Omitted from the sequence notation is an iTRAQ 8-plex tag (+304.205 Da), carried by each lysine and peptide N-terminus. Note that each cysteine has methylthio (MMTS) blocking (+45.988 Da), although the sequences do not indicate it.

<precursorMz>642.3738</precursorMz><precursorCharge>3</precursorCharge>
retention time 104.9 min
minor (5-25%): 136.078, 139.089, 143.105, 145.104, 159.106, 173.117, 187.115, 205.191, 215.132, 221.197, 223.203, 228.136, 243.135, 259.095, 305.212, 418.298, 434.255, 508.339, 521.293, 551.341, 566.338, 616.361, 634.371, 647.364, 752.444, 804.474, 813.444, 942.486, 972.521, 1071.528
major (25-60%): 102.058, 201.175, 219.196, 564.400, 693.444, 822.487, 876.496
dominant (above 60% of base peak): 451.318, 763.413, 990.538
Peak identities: y1 +K 451.318; y2 +L 564.400; y3 +E 693.444; y4 +E 822.487; b1 +E 434.255; b3 +SI 634.371; b4 +E 763.413; b5 +L 876.496; b6 +N 990.538; y4-H2O 804.474; b3-H2O 616.361; b6-H2O 972.521; int. LN 228.136; int. IE 243.135; cleaved tag 305.212
Putative IDs:
* ESIELNIEELK: 0.99
Molecular formula: C71[13C]14H145N19[15N]2O28
Residues the ladder does not order: S2-I3

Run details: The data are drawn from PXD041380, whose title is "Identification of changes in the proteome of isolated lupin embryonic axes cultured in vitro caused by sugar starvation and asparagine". Species in the dataset: Lupinus albus and Lupinus mutabilis. Sample conditions: material: embryonic axes; time: 96 h in vitro culture; medium: Heller medium. Proteins were cut into peptides with trypsin. Data acquired on Q Exactive.